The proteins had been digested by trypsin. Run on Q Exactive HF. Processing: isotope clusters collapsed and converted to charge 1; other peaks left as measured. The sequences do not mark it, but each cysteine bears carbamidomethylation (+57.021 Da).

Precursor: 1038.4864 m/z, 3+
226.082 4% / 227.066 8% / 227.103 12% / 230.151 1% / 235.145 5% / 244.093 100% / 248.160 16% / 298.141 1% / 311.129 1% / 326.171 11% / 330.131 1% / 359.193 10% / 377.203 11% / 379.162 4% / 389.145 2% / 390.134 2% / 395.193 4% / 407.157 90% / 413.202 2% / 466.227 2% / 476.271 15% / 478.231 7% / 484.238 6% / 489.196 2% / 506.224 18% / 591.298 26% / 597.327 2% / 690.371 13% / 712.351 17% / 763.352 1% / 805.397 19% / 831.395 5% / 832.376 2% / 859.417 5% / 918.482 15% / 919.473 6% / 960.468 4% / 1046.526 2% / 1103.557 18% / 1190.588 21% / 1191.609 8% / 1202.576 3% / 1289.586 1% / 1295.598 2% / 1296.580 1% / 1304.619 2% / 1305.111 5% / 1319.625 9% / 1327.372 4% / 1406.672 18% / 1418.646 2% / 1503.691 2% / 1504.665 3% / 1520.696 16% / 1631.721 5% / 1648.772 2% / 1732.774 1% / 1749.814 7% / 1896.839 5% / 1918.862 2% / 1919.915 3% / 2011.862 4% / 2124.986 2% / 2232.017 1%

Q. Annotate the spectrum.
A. 248.160 is y_2 | 377.203 is y_3 | 476.271 is y_4 | 591.298 is y_5 | 690.371 is y_6 | 805.397 is y_7 | 918.482 is y_8 | 1046.526 is y_9 | 1103.557 is y_10 | 1190.588 is y_11 | 1319.625 is y_12 | 1406.672 is y_13 | 1520.696 is y_14 | 1648.772 is y_15 | 1749.814 is y_16 | 2124.986 is y_19 | 1304.619 is y_24^2+ | 244.093 is b_2 | 407.157 is b_3 | 506.224 is b_4 | 831.395 is b_7 | 230.151 is y_2-H2O | 359.193 is y_3-H2O | 1503.691 is y_14-NH3 | 1631.721 is y_15-NH3 | 1732.774 is y_16-NH3 | 1295.598 is y_24-H2O^2+ | 226.082 is b_2-H2O | 227.066 is b_2-NH3 | 389.145 is b_3-H2O | 390.134 is b_3-NH3 | 489.196 is b_4-NH3 | 379.162 is a_3 | 478.231 is a_4 | 227.103 is internal-PE | 326.171 is internal-VPE | 330.131 is internal-DVD | 413.202 is internal-PEVS | 484.238 is internal-PEVSA | 597.327 is internal-PEVSAL | 1305.111 is y_24^2+ isotope

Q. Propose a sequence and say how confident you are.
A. DQYVPEVSALDFTQNSESGQLDVDVETK
Estimated probability: 99%

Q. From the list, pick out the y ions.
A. y2, y3, y4, y5, y6, y7, y8, y9, y10, y11, y12, y13, y14, y15, y16, y19 and y24.